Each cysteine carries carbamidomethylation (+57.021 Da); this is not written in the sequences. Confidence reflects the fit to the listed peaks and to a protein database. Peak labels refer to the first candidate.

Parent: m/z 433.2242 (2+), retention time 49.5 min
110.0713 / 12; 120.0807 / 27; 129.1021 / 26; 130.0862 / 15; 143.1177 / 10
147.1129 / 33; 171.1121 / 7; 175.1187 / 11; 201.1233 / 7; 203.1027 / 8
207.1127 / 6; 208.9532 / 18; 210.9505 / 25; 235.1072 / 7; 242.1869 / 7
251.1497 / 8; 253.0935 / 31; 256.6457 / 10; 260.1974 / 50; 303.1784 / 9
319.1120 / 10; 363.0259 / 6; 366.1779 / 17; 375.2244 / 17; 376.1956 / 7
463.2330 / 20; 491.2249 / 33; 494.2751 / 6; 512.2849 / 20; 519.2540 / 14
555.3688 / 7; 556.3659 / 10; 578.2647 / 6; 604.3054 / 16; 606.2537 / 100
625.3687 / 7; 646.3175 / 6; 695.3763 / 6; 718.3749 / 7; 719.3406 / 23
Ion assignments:
y1: 147.1129
y2: 260.1974
y3: 375.2244
y4: 512.2849
y4²⁺: 256.6457
y5: 625.3687
b4: 491.2249
b5: 606.2537
b6: 719.3406
y1-H2O: 129.1021
y1-NH3: 130.0862
y2-H2O: 242.1869
y4-H2O: 494.2751
a4: 463.2330
internal LH: 251.1497
internal HD: 253.0935
internal LHD: 366.1779
H immonium: 110.0713
First choice: [Gln->pyro-Glu]-QELHDLK - high, 99%
PTMs: cyclisation to pyroglutamate on the N-terminus
Elemental formula: C38H60N10O13
Monoisotopic mass: 864.4341 Da
Explained intensity: 65%
Cleavages seen: 5 of 6
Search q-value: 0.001

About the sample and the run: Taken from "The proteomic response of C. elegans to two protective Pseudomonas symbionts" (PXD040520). The sample was obtained from Caenorhabditis elegans. Sample conditions: material: whole body; genotype: wild type; treatment: Escherichia coli OP50 (control); time: 12 h post L4 (young adult); medium: peptone-free medium plates. The digest was prepared with trypsin. Spectra from Orbitrap Fusion Lumos, fragmentation method HCD.